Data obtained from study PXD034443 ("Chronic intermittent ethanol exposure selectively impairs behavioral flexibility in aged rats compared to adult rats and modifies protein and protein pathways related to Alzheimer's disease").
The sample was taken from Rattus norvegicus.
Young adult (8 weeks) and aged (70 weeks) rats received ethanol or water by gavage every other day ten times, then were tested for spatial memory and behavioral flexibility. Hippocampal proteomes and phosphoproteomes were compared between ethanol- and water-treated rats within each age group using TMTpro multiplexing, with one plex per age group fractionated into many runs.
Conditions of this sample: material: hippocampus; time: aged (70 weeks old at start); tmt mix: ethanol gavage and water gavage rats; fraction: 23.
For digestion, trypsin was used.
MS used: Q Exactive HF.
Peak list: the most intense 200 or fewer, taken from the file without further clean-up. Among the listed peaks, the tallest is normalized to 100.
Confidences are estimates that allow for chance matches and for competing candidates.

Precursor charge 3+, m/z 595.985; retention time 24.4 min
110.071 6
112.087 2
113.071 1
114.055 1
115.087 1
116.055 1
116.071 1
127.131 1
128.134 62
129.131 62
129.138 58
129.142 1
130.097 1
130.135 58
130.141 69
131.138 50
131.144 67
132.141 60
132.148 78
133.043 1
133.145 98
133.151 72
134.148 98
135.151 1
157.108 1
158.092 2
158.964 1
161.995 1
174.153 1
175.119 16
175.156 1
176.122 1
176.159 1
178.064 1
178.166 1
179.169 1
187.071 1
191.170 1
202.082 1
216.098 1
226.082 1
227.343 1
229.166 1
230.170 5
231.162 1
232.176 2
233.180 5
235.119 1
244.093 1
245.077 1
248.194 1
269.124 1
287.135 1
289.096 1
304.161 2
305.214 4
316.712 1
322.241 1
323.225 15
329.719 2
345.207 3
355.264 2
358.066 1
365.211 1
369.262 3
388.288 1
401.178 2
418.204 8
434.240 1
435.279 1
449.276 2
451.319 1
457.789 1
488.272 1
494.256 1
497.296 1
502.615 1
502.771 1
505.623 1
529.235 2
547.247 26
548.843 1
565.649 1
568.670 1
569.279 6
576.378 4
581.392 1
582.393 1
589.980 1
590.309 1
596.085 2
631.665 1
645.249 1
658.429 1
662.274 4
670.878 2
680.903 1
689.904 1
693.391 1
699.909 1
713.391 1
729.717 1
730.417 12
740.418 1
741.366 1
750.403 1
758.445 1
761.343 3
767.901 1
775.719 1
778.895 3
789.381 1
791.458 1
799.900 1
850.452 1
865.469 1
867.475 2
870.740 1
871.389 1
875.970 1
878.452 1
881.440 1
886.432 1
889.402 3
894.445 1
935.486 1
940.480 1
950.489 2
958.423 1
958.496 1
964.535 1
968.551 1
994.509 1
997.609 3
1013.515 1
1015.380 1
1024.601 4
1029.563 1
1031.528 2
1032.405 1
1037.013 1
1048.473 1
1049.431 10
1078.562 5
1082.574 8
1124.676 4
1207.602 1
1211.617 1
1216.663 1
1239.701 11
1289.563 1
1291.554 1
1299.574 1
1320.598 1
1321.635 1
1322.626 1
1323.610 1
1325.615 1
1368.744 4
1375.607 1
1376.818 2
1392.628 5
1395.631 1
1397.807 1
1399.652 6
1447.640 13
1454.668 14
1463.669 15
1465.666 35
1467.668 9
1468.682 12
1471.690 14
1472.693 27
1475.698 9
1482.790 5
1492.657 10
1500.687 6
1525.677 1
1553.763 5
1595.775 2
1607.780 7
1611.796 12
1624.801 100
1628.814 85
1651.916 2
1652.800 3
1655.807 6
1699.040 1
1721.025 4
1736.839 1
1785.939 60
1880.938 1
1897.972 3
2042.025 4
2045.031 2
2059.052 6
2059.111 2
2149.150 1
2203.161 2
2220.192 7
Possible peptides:
1) [+304.2071]-K[+304.2071]C[+57.0215]QVDENER	high, 99%
Modified residues: a TMTpro tag on the N-terminus, a TMTpro tag on K1 and carbamidomethylation on C2
Calculated mass: 1784.9336 Da
Share of listed intensity explained: 63%
Bonds covered: 8 of 8
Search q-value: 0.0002
Measured neutral mass: 1784.933 Da
Order not fixed by the main ion series: none
Interpreted peaks: 112.09 imm(R-NH3), 127.13 reporter ion, 128.13 reporter ion, 129.13 reporter ion, 129.14 reporter ion, 129.14 reporter ion, 130.14 reporter ion, 130.14 reporter ion, 131.14 reporter ion, 131.14 reporter ion, 132.14 reporter ion, 132.15 reporter ion, 133.04 imm(C(cam)), 133.15 reporter ion, 133.15 reporter ion, 134.15 reporter ion, 135.15 reporter ion, 157.11 y_1-H2O, 158.09 y_1-NH3, 175.12 y_1, 176.12 y_1 iso1, 287.14 y_2-NH3, 304.16 y_2, 305.21 tag ion, 369.26 b_1++, 401.18 y_3-NH3, 418.20 y_3, 449.28 b_2++, 529.24 y_4-H2O, 547.25 y_4, 589.98 precursor-H2O+++, 645.25 y_5-NH3, 662.27 y_5, 761.34 y_6, 871.39 y_7-H2O, 889.40 y_7, 997.61 a_3, 1032.41 y_8-NH3, 1049.43 y_8, 1124.68 b_4, 1239.70 b_5, 1368.74 b_6, 1482.79 b_7, 1785.94 precursor